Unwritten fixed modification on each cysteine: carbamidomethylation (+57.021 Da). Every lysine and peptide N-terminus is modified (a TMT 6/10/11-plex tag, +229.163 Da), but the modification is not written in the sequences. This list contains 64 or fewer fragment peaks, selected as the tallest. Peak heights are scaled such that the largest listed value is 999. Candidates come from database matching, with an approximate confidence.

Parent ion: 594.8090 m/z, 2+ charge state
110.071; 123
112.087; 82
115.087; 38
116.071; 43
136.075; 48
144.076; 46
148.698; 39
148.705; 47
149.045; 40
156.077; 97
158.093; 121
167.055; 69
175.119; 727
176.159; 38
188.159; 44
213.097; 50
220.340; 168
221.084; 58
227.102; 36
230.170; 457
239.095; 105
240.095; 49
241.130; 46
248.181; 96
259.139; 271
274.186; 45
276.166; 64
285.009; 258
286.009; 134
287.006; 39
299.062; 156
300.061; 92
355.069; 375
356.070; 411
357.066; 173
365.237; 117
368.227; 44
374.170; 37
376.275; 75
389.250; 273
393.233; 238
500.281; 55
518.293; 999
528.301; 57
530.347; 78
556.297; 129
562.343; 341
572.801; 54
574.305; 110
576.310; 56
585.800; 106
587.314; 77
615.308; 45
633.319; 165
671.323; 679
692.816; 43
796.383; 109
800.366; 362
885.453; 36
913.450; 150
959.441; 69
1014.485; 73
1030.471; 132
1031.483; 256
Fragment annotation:
ion	m/z
y1	175.119
y2	276.166
y3	389.250
y4	518.293
y5	633.319
y6	796.383
b1	393.233
b2	556.297
b3	671.323
b4	800.366
b5	913.450
y1-NH3	158.093
y2-NH3	259.139
y4-H2O	500.281
y5-H2O	615.308
a1	365.237
a2	528.301
a5	885.453
parent-H2O²⁺	585.800
immonium R-NH3	112.087
immonium Y	136.075
cleaved tag	230.170
Putative peptide: YYN[Deamidated]EITR - secure
Modifications: deamidation on N3
Molecular formula: C51[13C]4H82N11[15N]O17
Calculated mass: 1187.6025 Da
Share of listed intensity explained: 55%
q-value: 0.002
Organism: Oceanidesulfovibrio marinus
Measured neutral mass: 1187.603 Da

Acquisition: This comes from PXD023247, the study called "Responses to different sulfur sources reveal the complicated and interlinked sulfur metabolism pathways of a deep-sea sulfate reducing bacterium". Sample origin: Oceanidesulfovibrio marinus. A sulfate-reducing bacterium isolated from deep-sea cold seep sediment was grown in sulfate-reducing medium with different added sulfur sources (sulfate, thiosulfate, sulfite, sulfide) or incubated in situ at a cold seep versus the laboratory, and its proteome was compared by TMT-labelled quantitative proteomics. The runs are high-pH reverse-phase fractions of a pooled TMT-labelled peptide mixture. Enzymatic digestion was performed using trypsin. The instrument in this experiment was Q Exactive Plus; ions were fragmented by HCD.